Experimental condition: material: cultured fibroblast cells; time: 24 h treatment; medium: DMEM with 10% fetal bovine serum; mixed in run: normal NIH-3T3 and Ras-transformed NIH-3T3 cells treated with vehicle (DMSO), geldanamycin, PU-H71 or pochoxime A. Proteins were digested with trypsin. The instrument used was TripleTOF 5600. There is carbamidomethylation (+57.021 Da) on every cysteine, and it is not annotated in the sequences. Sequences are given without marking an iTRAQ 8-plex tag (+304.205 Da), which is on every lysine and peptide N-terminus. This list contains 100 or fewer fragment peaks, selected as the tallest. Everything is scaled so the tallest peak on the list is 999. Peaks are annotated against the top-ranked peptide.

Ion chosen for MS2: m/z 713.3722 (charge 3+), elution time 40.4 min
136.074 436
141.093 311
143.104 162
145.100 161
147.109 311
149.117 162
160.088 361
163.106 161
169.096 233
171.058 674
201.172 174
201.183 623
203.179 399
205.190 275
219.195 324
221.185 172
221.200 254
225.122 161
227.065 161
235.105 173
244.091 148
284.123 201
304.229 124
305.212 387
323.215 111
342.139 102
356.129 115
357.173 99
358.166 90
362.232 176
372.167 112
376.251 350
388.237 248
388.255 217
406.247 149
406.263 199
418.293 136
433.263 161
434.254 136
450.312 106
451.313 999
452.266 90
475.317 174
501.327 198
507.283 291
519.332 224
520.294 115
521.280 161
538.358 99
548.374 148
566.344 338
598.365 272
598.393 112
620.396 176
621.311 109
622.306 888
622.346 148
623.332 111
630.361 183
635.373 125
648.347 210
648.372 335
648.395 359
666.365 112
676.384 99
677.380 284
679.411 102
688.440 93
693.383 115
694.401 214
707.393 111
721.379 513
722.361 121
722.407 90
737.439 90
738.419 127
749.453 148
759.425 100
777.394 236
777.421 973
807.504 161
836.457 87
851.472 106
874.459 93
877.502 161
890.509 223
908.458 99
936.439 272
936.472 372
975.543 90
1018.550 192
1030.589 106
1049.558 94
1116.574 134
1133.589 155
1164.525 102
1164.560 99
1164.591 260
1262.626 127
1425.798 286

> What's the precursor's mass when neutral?
The value is 2137.095 Da, the product of (m/z − 1.00728) and 3.

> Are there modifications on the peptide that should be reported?
Nope.

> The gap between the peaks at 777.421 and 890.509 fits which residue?
The gap amounts to 113.088; the matching residue is leucine or isoleucine (L/I) at residue mass 113.084.

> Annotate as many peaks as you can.
- 451.31: y1 +K
- 598.39: y2 +F
- 406.26: b1 +T
- 519.33: b2 +L
- 648.40: b3 +E
- 777.42: b4 +E
- 890.51: b5 +L
- 1018.55: b6 +Q
- 1133.59: b7 +D
- 1262.63: b8 +E
- 501.33: b2-H2O
- 630.36: b3-H2O
- 759.43: b4-H2O
- 1116.57: b7-NH3
- 620.40: a3
- 136.07: imm Y
- 305.21: whole tag

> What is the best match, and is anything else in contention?
TLEELQDEYDFK
Confidence: 0.99

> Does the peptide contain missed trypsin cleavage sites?
The peptide contains none.